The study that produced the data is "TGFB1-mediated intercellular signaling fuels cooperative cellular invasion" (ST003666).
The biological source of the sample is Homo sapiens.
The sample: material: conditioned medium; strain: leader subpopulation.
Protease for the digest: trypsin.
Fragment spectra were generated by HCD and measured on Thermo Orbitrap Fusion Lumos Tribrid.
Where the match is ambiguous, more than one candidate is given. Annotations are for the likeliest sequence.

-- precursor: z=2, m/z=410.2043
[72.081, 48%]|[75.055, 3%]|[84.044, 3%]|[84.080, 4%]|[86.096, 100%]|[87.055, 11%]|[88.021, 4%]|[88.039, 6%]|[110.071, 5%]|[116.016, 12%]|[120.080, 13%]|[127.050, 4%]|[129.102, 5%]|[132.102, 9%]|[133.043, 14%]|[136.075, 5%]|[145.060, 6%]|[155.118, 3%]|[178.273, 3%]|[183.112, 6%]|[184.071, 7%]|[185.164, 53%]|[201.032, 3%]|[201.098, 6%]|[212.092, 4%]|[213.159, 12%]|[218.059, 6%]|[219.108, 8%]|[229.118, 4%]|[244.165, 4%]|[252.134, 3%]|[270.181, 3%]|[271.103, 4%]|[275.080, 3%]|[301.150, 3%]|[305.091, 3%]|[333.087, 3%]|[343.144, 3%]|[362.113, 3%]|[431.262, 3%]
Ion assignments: nothing assigned
Putative IDs: none found
Observed mass: 818.394 Da